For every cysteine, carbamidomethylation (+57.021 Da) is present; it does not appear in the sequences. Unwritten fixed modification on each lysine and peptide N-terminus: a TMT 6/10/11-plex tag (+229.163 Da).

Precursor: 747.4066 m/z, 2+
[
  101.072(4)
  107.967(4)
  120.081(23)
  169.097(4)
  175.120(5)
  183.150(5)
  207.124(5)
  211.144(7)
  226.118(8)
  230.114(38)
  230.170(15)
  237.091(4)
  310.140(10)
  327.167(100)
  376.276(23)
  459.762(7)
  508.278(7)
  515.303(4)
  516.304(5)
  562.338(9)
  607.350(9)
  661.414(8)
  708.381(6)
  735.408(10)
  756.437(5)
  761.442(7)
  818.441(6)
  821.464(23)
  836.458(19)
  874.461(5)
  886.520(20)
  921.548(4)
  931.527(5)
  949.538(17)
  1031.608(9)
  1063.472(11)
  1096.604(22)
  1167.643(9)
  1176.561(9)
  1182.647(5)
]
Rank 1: FMVQTIFAPPN, probability 99%
Mods: only the fixed ones | Elemental formula: C68[13C]4H109N14[15N]O17S | Calculated monoisotopic mass: 1492.7951 Da | Mass error: +2.4 ppm | Intensity explained: 61% | Bond coverage: 8 of 10 | Taxon: Rattus norvegicus | Specificity: one end was not made by the enzyme | Stretches of unproven order: F1-M2, P10-N11
Peaks accounted for: 230.114: y2, 327.167: y3, 508.278: b2, 607.350: b3, 735.408: b4, 836.458: b5, 949.538: b6, 1096.604: b7, 1167.643: b8, 310.140: y3-NH3, 818.441: b5-H2O, 931.527: b6-H2O, 921.548: a6, 169.097: internal AP, 101.072: Imm-Q, 120.081: Imm-F, 230.170: intact tag

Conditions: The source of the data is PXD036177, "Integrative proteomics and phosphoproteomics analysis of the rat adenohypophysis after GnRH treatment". Organism: Rattus norvegicus. Experimental condition: material: adenohypophysis; multiplexed conditions: negative control and GnRH (gonadorelin) treated. The proteins underwent trypsin digestion. Which instrument and fragmentation? Q Exactive HF and HCD.